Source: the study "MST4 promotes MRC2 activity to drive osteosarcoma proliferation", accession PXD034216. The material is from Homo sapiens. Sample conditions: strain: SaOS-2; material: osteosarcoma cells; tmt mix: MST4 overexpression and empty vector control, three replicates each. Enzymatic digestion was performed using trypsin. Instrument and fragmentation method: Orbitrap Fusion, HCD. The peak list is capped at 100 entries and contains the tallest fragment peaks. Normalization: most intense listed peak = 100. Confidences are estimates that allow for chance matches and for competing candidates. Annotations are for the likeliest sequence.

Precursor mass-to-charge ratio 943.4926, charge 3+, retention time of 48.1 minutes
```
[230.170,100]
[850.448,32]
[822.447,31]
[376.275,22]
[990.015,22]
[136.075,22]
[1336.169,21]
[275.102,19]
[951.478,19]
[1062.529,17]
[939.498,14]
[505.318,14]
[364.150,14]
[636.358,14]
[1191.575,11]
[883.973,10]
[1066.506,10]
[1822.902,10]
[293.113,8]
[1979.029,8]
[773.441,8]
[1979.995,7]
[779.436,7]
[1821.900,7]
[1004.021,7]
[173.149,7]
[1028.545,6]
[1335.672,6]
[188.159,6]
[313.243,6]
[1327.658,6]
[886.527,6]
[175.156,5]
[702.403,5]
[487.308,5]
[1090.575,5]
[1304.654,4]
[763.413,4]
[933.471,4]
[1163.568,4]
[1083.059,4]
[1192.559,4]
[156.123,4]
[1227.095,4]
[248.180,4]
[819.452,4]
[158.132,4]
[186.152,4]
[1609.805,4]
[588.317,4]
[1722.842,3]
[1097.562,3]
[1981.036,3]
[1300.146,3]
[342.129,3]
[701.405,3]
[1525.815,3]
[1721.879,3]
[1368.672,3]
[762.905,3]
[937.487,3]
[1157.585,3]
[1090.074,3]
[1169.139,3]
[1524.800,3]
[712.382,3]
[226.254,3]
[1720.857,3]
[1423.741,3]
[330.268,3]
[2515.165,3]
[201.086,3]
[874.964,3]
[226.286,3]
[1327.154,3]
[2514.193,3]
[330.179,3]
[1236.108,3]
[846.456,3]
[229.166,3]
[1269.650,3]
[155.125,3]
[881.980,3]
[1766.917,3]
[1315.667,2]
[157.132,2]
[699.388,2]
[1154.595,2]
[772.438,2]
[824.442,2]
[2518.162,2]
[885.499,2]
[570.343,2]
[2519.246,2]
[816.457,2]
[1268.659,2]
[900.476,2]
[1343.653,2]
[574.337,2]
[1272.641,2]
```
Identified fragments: 136.075 immonium Y, 201.086 internal AE, 230.170 tag ion, 275.102 b2-H2O, 293.113 b2, 342.129 internal PDE, 364.150 b3, 376.275 y1, 487.308 y2-H2O, 505.318 y2, 570.343 internal K[+229.1629]PD, 574.337 internal TK[+229.1629]D, 636.358 y3, 699.388 internal EK[+229.1629]PD, 712.382 y7++, 762.905 y8++, 763.413 y8++ 13C, 819.452 y9++, 822.447 y4, 850.448 b5, 874.964 y10-H2O++, 881.980 b11++, 883.973 y10++, 900.476 y16+++, 933.471 y5-H2O, 937.487 parent-H2O+++, 939.498 b12++, 951.478 y5, 990.015 y12++, 1004.021 b13++, 1062.529 b7, 1066.506 y6, 1191.575 b8, 1227.095 b16++, 1304.654 b9, 1524.800 y8, 1525.815 y8 13C, 1766.917 y10, 1979.029 y12
Proposed peptide: [+42.0106]-SYAEK[+229.1629]PDEITK[+229.1629]DEWMEK[+229.1629] (confident)
Modified residues: acetylation on the N-terminus, a TMT 6/10/11-plex tag on K5, a TMT 6/10/11-plex tag on K11 and a TMT 6/10/11-plex tag on K17; Calculated monoisotopic mass: 2827.4558 Da; Explained intensity: 65%; Backbone bonds with an ion: 14 of 16; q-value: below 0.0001; Protein match: Glucose-induced degradation protein 8 homolog (GID8, Q9NWU2); Organism: Homo sapiens; Neutral mass: 2827.456 Da